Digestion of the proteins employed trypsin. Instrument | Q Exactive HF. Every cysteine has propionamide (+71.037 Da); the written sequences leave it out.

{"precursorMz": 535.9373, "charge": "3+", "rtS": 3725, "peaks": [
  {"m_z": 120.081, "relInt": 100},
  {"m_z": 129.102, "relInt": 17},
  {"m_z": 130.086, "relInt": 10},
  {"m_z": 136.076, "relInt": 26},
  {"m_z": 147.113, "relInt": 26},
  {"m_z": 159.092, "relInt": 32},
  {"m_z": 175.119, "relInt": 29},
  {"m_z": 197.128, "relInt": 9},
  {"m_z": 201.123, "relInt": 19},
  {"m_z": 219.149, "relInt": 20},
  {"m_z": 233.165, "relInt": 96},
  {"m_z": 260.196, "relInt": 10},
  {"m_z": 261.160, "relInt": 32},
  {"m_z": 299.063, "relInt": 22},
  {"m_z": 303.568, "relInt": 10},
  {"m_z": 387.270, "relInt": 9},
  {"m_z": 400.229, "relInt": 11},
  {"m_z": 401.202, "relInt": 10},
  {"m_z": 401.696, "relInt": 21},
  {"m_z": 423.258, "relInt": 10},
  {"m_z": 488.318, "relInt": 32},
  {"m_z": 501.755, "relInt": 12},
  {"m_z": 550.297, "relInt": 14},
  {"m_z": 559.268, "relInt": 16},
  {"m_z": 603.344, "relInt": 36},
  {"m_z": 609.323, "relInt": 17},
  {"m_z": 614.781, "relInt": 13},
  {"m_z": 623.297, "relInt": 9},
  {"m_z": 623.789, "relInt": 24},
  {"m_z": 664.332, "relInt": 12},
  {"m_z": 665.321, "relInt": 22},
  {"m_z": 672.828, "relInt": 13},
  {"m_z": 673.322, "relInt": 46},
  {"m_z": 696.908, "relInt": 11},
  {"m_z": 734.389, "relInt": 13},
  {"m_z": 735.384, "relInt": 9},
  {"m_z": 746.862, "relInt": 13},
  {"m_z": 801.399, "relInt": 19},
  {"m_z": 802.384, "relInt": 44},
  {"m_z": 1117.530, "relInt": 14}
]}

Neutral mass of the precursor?
Neutral mass = 3 × (m/z − 1.00728) = 1604.790 Da.

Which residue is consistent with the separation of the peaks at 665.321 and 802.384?
Spacing 137.063 -> histidine (H), residue mass 137.059.

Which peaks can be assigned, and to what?
175.119 -> y1, 550.297 -> y4, 665.321 -> y5, 802.384 -> y6, 401.696 -> y6^2+, 501.755 -> y8^2+, 1117.530 -> y9, 559.268 -> y9^2+, 623.789 -> y10^2+, 673.322 -> y11^2+, 746.862 -> y12^2+, 261.160 -> b2, 614.781 -> y10-H2O^2+, 233.165 -> a2, 201.123 -> int(SI), 120.081 -> Imm-F

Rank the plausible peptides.
LFVEDSIHDQ[Deamidated]FVR (0.95)

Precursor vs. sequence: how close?
m/z (calc) = 535.9351; error = +4.1 ppm.

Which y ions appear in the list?
y1, y4, y5, y6, y8, y9, y10, y11 and y12.